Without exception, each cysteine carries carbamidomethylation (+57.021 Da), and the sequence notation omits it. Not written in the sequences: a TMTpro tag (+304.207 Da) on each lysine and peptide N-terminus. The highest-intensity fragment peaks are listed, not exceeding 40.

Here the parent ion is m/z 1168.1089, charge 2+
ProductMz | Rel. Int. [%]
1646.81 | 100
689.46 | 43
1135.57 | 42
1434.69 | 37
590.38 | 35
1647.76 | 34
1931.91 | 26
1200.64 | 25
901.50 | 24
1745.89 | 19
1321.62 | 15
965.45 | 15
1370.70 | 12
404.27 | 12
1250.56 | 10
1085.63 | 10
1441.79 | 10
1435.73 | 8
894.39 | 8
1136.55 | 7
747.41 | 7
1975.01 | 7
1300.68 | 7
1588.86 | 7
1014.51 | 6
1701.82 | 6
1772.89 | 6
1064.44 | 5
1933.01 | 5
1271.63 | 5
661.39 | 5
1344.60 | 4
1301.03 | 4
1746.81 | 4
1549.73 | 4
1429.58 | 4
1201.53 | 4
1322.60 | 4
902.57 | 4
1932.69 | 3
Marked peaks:
m/z 747.41: y7
m/z 894.39: y8
m/z 965.45: y9
m/z 1064.44: y10
m/z 1135.57: y11
m/z 1250.56: y12
m/z 1321.62: y13
m/z 1434.69: y14
m/z 1549.73: y15
m/z 1646.81: y16
m/z 1745.89: y17
m/z 1931.91: y19
m/z 404.27: b1
m/z 590.38: b3
m/z 689.46: b4
m/z 901.50: b6
m/z 1014.51: b7
m/z 1085.63: b8
m/z 1200.64: b9
m/z 1271.63: b10
m/z 1370.70: b11
m/z 1441.79: b12
m/z 1588.86: b13
m/z 1701.82: b14
m/z 1772.89: b15
m/z 1975.01: b17
m/z 902.57: b6+i
m/z 1136.55: y11+i
m/z 1201.53: b9+i
m/z 1322.60: y13+i
m/z 1435.73: y14+i
m/z 1647.76: y16+i
m/z 1746.81: y17+i
Candidates:
#1 VGEVPDIADAVAFLASDDAR | very high
Chemical formula: C96[13C]7H164N24[15N]2O35; Calculated monoisotopic mass: 2334.2028 Da; Mass error: +0.2 ppm; Share of listed intensity explained: 94%; Protein's organism: Streptomyces formicae; Neutral mass: 2334.203 Da; Order taken from the database: G2-E3, S16-D17, D18-R20

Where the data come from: Material from Streptomyces formicae was analysed. Sample conditions: material: whole-cell biomass; medium: SFM agar; time: 5 days growth. The protein sample was treated with trypsin for digestion. Instrument: Orbitrap Eclipse; fragmentation: CID. Fragment masses are of low resolution, good to about 0.5 m/z.